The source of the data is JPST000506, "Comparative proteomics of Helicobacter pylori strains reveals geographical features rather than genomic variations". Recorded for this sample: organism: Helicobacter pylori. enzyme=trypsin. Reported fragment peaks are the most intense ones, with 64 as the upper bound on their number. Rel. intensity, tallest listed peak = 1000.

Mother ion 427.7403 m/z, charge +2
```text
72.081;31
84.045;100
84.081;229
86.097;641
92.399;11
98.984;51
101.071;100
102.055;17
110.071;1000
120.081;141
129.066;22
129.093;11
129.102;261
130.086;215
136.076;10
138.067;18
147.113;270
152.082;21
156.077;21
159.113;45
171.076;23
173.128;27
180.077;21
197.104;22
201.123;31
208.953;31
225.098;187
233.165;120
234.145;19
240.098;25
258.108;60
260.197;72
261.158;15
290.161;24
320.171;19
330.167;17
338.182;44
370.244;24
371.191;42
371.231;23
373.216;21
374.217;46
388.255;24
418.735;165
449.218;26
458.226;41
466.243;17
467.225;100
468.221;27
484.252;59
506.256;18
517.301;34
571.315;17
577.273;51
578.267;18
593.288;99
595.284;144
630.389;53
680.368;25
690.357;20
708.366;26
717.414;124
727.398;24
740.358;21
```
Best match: HSLEQIK
Estimated probability: 0.90
Alternatives: HSIEQLK, 0.05
I/L variants: identical fragment masses.
Modifications: none
Formula: C37H63N11O12
Monoisotopic mass: 853.4658 Da
Bonds covered: 6 of 6
From protein: Phosphogluconate dehydratase (edd, P56111)
Position in protein: 4-10
Stretches of unproven order: none
Explained peaks (top candidate): 147.113 -> y_1+, 260.197 -> y_2+, 388.255 -> y_3+, 517.301 -> y_4+, 717.414 -> y_6+, 225.098 -> b_2+, 338.182 -> b_3+, 467.225 -> b_4+, 595.284 -> b_5+, 708.366 -> b_6+, 129.102 -> y_1-H2O+, 130.086 -> y_1-NH3+, 370.244 -> y_3-H2O+, 371.231 -> y_3-NH3+, 320.171 -> b_3-H2O+, 449.218 -> b_4-H2O+, 577.273 -> b_5-H2O+, 690.357 -> b_6-H2O+, 197.104 -> a_2+, 680.368 -> a_6+, 418.735 -> precursor-H2O++, 173.128 -> internal SL-CO, 201.123 -> internal SL, 240.098 -> internal EQ-H2O, 258.108 -> internal EQ, 330.167 -> internal SLE, 371.191 -> internal LEQ, 458.226 -> internal SLEQ, 84.045 -> Imm-E-H2O, 84.081 -> Imm-K-NH3, 86.097 -> Imm-L/I, 101.071 -> Imm-Q, 102.055 -> Imm-E, 110.071 -> Imm-H